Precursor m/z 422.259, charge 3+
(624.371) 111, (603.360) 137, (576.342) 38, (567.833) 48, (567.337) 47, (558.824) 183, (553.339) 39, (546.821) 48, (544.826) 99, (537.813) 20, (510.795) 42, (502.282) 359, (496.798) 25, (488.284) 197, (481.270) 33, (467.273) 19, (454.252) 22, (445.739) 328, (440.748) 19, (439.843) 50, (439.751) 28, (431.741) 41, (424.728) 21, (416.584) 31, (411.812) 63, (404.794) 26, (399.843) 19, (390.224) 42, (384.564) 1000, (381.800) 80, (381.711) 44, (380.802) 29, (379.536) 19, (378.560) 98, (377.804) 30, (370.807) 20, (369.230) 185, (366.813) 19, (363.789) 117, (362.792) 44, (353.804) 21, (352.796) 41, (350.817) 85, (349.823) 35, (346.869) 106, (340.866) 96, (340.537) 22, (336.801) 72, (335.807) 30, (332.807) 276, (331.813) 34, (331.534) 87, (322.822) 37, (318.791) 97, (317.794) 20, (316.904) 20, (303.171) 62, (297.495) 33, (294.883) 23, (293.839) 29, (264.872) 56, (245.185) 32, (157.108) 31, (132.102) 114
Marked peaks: 132.102 is y1 | 245.185 is y2 | 157.108 is b2^2 | 390.224 is b5^2 | 454.252 is b6^2 | 510.795 is b7^2 | 567.337 is b8^2 | 303.171 is b4-H2O^2 | 381.711 is b5-NH3^2 | 445.739 is b6-NH3^2 | 502.282 is b7-NH3^2 | 558.824 is b8-NH3^2 | 416.584 is p-NH3^3 | 567.833 is b8^2 M+1
Possible sequences:
1) RRFYRQLLL: 99%
Chemical formula: C59H97N19O12; Calculated monoisotopic mass: 1263.7564 Da; Backbone bonds with an ion: 5 of 8; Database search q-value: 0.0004; From protein: Fructose-bisphosphate aldolase A (ALDOA, P04075); Position in protein: 56-64

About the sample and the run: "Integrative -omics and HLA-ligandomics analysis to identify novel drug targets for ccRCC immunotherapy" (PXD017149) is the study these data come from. Sample source (organism): Homo sapiens. Note that the peptides were measured with no protease digestion. MS2 spectra: HCD, acquired on LTQ Orbitrap.